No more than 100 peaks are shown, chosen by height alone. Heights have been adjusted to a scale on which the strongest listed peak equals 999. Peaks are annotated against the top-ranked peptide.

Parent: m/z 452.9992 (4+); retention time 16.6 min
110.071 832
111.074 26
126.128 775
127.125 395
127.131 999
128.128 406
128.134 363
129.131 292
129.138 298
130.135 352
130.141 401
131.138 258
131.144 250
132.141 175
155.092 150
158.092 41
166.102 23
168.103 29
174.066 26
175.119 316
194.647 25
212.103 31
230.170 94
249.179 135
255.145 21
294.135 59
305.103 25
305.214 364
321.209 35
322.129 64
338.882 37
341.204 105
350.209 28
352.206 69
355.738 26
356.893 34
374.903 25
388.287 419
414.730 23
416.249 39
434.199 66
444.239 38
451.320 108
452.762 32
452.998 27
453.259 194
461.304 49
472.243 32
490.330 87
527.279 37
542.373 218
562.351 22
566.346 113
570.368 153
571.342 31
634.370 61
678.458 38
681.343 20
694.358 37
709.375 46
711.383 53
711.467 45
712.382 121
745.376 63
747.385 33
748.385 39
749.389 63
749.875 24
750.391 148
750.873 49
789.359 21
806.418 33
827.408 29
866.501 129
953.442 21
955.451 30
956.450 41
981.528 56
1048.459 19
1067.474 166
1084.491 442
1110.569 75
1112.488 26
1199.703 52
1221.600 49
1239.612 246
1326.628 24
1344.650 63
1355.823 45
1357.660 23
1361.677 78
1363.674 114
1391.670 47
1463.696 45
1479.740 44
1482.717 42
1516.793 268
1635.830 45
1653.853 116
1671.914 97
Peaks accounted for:
110.07 immonium H
111.07 immonium H 13C
126.13 reporter ion
127.13 reporter ion
127.13 reporter ion
128.13 reporter ion
128.13 reporter ion
129.13 reporter ion
129.14 reporter ion
130.14 reporter ion
130.14 reporter ion
131.14 reporter ion
131.14 reporter ion
132.14 reporter ion
158.09 y1-NH3
175.12 y1
305.21 tag ion
341.20 b3-H2O^2+
350.21 b3^2+
414.73 b4^2+
434.20 y4
453.00 p^4+
472.24 b5^2+
542.37 a2
570.37 b2
806.42 internal K(tmtpro)EED
866.50 y5
981.53 y6
1110.57 y7
1221.60 y8-H2O
1239.61 y8
1671.91 y9
Peptide matches:
- HK(tmtpro)EEDK(tmtpro)GSDR [99%]
PTMs: a TMTpro tag on K2 and a TMTpro tag on K6; Molecular formula: C63[13C]14H127N19[15N]4O26; Monoisotopic mass: 1807.9674 Da; Bond coverage: 7 of 9; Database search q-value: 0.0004; Protein match: Bcl-2-associated transcription factor 1 (Bclaf1, Q8K019); Position in protein: 476-485; Order taken from the database: G7-D9

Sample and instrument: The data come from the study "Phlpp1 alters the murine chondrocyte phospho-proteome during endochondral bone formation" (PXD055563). Source organism: Mus musculus. Sample details: material: chondrocytes; extract: total protein (unenriched); fraction: 05. Enzymatic digestion was performed using trypsin. Instrument of acquisition: Orbitrap Fusion Lumos.